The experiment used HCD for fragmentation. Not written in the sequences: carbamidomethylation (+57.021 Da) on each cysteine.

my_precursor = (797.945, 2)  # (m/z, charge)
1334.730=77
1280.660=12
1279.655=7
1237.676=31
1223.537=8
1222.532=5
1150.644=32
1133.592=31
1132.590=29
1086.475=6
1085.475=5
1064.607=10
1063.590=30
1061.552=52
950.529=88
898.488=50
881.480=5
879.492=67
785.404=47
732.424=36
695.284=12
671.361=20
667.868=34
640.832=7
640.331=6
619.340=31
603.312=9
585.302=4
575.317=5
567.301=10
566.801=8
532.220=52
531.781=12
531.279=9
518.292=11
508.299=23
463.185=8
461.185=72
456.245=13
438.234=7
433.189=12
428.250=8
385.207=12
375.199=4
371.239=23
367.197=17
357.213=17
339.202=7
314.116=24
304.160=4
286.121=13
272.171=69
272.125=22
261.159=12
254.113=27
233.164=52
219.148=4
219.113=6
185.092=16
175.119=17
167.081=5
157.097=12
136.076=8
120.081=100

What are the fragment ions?
- 175.119: y1+
- 304.160: y2+
- 518.292: y4+
- 619.340: y5+
- 732.424: y6+
- 879.492: y7+
- 950.529: y8+
- 1150.644: y10+
- 1237.676: y11+
- 1334.730: y12+
- 667.868: y12++
- 261.159: b2+
- 233.164: a2+
- 157.097: internal PS-CO
- 167.081: internal PS-H2O
- 185.092: internal PS
- 219.113: internal AF
- 254.113: internal PSS-H2O
- 272.125: internal PSS
- 385.207: internal IPSS
- 456.245: internal PSSIA
- 603.312: internal PSSIAF
- 120.081: Imm-F

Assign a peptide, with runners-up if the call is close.
FIPSSIAFLTTLER
Certainty: very high
Other possibilities: none